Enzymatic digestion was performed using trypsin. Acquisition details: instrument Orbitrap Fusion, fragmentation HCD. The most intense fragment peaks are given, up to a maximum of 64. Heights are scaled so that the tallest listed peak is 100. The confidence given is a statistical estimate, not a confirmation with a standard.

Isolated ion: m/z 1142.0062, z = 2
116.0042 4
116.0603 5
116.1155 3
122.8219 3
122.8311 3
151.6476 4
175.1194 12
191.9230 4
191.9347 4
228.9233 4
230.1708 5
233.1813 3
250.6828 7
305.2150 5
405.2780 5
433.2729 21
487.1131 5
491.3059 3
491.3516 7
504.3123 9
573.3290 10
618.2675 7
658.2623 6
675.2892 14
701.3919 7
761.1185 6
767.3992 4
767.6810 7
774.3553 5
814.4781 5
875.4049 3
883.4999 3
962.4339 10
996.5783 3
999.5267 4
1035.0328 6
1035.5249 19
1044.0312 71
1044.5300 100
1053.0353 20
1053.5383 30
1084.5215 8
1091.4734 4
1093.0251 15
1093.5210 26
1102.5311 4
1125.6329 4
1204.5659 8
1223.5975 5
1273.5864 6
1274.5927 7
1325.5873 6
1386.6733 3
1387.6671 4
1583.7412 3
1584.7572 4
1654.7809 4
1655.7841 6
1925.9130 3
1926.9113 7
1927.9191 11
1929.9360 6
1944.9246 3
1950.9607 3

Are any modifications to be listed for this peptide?
Modified: yes (a TMTpro tag on the N-terminus, phosphorylation on S3, phosphorylation on S6 and carbamidomethylation on C14).

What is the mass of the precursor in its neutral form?
M = (m/z − 1.00728) × 2 = 2281.998 Da.

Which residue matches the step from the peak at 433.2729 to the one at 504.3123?
The two peaks differ by 71.0394; this matches alanine (A), residue mass 71.0371.

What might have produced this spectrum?
[+304.2071]-QAS[+79.9663]QLS[+79.9663]LESTVGPC[+57.0215]GER (confident)

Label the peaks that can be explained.
1093.52 precursor-H3PO4^2 isotope; 433.27 b1; 1093.03 precursor-H3PO4^2; 675.29 y6; 175.12 y1; 962.43 y9; 573.33 b3-H3PO4; 504.31 b2; 1204.57 y11; 618.27 y5; 701.39 b4-H3PO4; 1274.59 y12-H3PO4 isotope; 658.26 y6-NH3; 1273.59 y12-H3PO4; 405.28 a1; 814.48 b5-H3PO4; 1223.60 b8-H3PO4; 774.36 y7; 305.22 cleaved tag; 1091.47 y10; 1387.67 y13-H3PO4 isotope; 1386.67 y13-H3PO4; 875.40 y8

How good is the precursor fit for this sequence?
theoretical_mz=1142.0061; error=+0.1 ppm.

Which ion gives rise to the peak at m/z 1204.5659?
Identity of m/z 1204.5659: y11 - the last 11 residues (LESTVGPCGER), charge 1+.

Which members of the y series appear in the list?
y1, y5, y6, y7, y8, y9, y10 and y11.